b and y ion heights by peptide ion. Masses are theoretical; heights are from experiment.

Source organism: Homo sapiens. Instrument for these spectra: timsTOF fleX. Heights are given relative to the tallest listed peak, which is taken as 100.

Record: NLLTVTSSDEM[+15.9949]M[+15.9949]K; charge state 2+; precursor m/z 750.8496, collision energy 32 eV
341.218	97	b3
541.334	57	b5
729.414	42	b7
772.285	70	y6
859.317	59	y7
960.365	100	y8
1059.433	42	y9
1160.481	64	y10
1354.587	33	b12

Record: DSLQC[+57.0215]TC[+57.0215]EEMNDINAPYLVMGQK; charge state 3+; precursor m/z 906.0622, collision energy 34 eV
332.193	67	y3
444.209	48	b4
463.233	77	y4
468.255	81	y8^2+
503.773	100	y9^2+
560.795	83	y10^2+
562.302	78	y5
604.240	68	b5
617.337	76	y11^2+
675.386	10	y6
705.287	33	b6
731.872	74	y13^2+
797.392	82	y14^2+
838.449	59	y7
861.913	74	y15^2+
865.318	30	b7
935.502	82	y8
994.360	42	b8
1006.450	62	y17^2+
1006.539	41	y9
1120.582	24	y10
1123.403	40	b9
1136.989	48	y19^2+
1233.666	25	y11
1254.443	34	b10
1348.693	55	y12
1462.736	40	y13
1483.513	45	b12

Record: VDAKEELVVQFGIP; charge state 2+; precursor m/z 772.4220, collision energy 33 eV
414.235	100	b4
433.245	100	y4
561.303	73	y5
660.372	15	y6
759.440	39	y7
785.404	69	b7
884.472	95	b8
983.541	52	b9
1111.599	47	b10
1315.689	53	b12
1428.773	55	b13

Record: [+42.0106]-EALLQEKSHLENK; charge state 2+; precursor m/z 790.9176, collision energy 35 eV
727.373	61	y6
854.462	91	b7
855.468	41	y7
1078.553	100	b9
1434.722	86	b12

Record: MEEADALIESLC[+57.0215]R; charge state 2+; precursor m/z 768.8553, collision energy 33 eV
261.090	11	b2
335.150	35	y2
390.133	28	b3
448.234	33	y3
461.170	30	b4
535.266	34	y4
576.197	9	b5
647.234	31	b6
664.308	35	y5
760.318	43	b7
777.392	100	y6
873.402	18	b8
890.476	43	y7
961.514	20	y8
1002.445	8	b9
1076.541	46	y9
1089.477	8	b10
1147.578	22	y10
1276.620	15	y11
1362.592	23	b12
1405.663	4	y12

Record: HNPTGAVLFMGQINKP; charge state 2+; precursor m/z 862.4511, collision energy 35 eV
252.109	100	b2
358.208	94	y3
677.337	55	b7
790.421	72	b8
937.489	62	b9
1047.566	18	y9
1068.530	38	b10
1253.609	98	b12
1375.740	14	y13
1472.793	29	y14

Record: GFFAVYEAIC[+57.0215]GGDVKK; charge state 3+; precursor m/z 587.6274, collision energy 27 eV
302.177	52	y6^2+
352.166	59	b3
423.203	45	b4
474.253	52	y9^2+
538.774	76	y10^2+
603.346	31	y6
620.306	73	y11^2+
669.840	55	y12^2+
705.358	100	y13^2+
763.377	38	y7
778.893	81	y14^2+
876.461	21	y8
947.498	7	y9
1076.541	18	y10
1239.604	22	y11

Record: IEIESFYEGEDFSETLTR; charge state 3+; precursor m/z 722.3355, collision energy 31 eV
356.218	29	b3
427.224	46	y7^2+
485.261	30	b4
490.298	29	y4
572.293	7	b5
619.341	58	y5
642.291	55	y11^2+
706.373	100	y6
719.361	37	b6
853.441	26	y7
882.424	29	b7
961.936	44	y16^2+
968.468	33	y8
1011.467	7	b8
1068.488	15	b9
1097.511	38	y9
1154.532	38	y10
1283.575	16	y11
1312.558	36	b11

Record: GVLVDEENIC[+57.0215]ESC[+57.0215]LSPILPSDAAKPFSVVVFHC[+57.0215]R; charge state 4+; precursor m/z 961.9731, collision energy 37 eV
718.345	35	y5
742.362	65	b7
856.405	57	b8
860.435	46	y15^2+
908.962	100	y16^2+
965.504	74	y17^2+
969.489	38	b9
1022.046	43	y18^2+
1070.572	70	y19^2+
1114.088	51	y20^2+
1129.519	11	b10
1170.630	63	y21^2+
1247.635	37	y10
1258.562	55	b11
1345.594	35	b12
1505.625	64	b13

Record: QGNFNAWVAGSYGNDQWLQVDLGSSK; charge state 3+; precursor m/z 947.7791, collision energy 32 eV
378.198	71	y4
447.199	20	b4
473.764	69	y9^2+
491.282	61	y5
561.242	48	b5
566.803	9	y10^2+
606.309	100	y6
632.279	52	b6
705.378	44	y7
745.368	54	y13^2+
773.878	57	y14^2+
818.358	80	b7
833.436	68	y8
855.410	73	y15^2+
898.926	45	y16^2+
917.426	63	b8
927.437	61	y17^2+
946.520	45	y9
962.955	73	y18^2+
988.464	63	b9
1012.490	28	y19^2+
1045.485	50	b10
1105.529	42	y20^2+
1132.517	38	b11
1132.600	52	y10
1260.658	68	y11
1328.625	48	y24^2+
1375.685	19	y12
1546.750	9	y14

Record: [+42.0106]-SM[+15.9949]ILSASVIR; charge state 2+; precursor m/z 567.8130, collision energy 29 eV
277.085	24	b2
390.169	87	b3
474.303	59	y4
503.253	55	b4
545.341	47	y5
632.373	100	y6
745.457	78	y7
858.541	54	y8

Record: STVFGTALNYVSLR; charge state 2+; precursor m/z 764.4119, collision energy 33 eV
288.155	29	b3
375.235	37	y3
435.224	45	b4
474.303	41	y4
492.245	34	b5
593.293	22	b6
637.367	57	y5
664.330	48	b7
751.410	36	y6
777.414	36	b8
864.494	69	y7
891.457	32	b9
935.531	100	y8
1036.579	59	y9
1054.520	25	b10
1093.600	99	y10
1153.589	43	b11
1240.668	36	y11

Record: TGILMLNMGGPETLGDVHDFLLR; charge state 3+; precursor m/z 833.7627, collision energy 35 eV
385.245	50	b4
516.285	33	b5
629.369	27	b6
663.382	44	y5
756.396	72	y13^2+
784.907	43	y14^2+
800.441	57	y6
813.418	64	y15^2+
874.453	39	b8
878.938	100	y16^2+
931.474	36	b9
935.959	53	y17^2+
976.466	89	b19^2+
988.495	27	b10
992.501	30	y18^2+
1014.537	17	y8
1050.000	46	b20^2+
1058.022	70	y19^2+
1071.558	22	y9
1114.564	53	y20^2+
1184.642	71	y10
1285.690	17	y11

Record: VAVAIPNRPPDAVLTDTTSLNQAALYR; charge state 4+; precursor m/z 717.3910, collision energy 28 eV
341.218	83	b4
522.303	18	y4
593.341	58	y5
619.330	69	y11^2+
707.414	44	b14^2+
721.399	100	y6
821.499	59	b8
835.442	63	y7
948.526	27	y8
1137.608	23	b22^2+